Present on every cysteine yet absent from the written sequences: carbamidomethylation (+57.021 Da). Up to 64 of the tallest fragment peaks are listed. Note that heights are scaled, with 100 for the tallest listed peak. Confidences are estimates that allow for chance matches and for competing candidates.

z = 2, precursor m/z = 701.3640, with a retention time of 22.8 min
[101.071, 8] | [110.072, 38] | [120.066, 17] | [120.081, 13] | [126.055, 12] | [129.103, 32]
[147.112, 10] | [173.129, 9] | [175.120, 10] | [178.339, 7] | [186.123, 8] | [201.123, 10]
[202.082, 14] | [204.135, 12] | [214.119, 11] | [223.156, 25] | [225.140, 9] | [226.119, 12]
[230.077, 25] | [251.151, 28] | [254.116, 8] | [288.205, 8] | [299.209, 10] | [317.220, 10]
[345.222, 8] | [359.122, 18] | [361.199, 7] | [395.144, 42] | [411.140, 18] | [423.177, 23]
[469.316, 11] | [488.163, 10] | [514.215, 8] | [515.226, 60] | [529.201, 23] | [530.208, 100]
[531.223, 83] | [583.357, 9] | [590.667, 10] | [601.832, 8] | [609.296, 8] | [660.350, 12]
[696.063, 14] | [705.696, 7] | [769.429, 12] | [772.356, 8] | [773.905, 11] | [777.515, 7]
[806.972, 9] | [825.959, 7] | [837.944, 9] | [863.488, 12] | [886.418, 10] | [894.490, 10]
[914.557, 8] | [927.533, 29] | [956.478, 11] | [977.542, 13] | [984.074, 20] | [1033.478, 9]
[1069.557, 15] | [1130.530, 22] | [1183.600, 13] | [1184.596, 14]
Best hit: NDEELNKLLGGVT (0.85)
Error: -0.9 ppm; Matched intensity: 14%; Backbone bonds with an ion: 7 of 12; Precursor neutral mass: 1400.713 Da; Stretches of unproven order: N1-D2, L5-L8
Identified fragments:
120.066  y1
201.123  y2-H2O
202.082  a2
230.077  b2
359.122  b3
488.163  b4
956.478  b8
1069.557  b9
1183.600  b11
1184.596  b11 isotope

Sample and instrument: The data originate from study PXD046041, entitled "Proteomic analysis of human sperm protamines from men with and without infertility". The specimen is from Homo sapiens. Sample conditions: material: sperm; extract: acid-extracted protamines, gel bands of protamine 1 and 2. The protease here was trypsin. Instrument: Orbitrap Fusion Lumos.